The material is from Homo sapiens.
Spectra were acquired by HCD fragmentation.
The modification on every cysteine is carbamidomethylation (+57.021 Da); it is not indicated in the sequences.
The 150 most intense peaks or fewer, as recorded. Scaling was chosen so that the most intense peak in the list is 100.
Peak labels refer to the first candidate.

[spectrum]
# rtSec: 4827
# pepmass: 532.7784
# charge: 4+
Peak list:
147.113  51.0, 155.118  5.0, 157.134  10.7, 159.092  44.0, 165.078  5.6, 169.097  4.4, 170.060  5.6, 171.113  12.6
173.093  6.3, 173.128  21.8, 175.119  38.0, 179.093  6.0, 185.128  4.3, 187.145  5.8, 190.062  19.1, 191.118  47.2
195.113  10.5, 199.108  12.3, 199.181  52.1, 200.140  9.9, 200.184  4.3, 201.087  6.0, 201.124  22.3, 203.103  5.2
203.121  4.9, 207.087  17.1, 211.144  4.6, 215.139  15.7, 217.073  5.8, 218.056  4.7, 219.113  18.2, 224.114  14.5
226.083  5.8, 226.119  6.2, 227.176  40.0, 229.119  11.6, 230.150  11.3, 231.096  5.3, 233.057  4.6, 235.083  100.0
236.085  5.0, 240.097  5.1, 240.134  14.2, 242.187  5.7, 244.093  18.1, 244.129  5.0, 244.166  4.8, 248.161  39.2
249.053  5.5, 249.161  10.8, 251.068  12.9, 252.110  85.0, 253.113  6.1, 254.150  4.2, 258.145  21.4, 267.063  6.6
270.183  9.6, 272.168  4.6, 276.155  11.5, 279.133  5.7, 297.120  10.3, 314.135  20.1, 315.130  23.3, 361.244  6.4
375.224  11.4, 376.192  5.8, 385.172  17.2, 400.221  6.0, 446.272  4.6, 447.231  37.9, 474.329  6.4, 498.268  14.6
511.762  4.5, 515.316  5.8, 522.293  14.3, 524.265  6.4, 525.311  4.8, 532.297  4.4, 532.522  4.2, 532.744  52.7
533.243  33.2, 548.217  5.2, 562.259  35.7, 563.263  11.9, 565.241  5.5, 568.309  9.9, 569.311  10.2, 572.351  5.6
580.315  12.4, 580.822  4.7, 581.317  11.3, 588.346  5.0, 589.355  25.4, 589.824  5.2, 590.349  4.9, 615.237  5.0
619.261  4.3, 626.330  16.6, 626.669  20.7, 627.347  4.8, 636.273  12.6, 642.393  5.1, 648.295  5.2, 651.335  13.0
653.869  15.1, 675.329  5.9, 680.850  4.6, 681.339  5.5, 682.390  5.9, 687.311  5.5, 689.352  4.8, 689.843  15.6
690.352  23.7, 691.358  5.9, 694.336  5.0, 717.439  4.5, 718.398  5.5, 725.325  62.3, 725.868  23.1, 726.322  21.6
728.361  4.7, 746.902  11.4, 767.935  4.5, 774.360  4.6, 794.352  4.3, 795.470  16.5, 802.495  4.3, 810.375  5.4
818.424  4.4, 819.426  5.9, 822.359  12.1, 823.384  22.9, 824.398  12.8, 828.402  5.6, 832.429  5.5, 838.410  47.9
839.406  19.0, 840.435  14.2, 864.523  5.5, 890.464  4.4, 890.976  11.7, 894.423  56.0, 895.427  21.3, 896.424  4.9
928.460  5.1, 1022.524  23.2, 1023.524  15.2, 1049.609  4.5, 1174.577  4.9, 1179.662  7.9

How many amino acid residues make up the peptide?
Length: 18 residues.

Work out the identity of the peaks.
147.11 y1 +K; 248.16 y2 +T; 361.24 y3 +I; 474.33 y4 +I; 589.36 y5 +D; 864.52 y7 +FK; 1049.61 y9 +GQ; 589.82 y10++ +E; 653.87 y11++ +K; 746.90 y12++ +W; 890.46 y15++ +TDA; 626.33 y16+++ +P; 252.11 b2 +NH; 565.24 b5 +PTD; 636.27 b6 +A; 822.36 b7 +W; 230.15 y2-H2O; 235.08 b2-NH3; 548.22 b5-NH3; 224.11 a2; 297.12 internal EGQ-H2O; 314.14 internal PTD; 315.13 internal EGQ; 385.17 internal PTDA; 159.09 imm W; 236.09 b2-NH3 13C; 253.11 b2 13C; 626.67 y16+++ 13C

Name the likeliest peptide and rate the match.
NHPTDAWKEGQFKDIITK, probability 99%
Likely also present: FAENLKAGDEFVEK [z=3] - 219.11 b2; 276.16 y2; 375.22 y3; 522.29 y4; 651.34 y5; 823.38 y7; 894.42 y8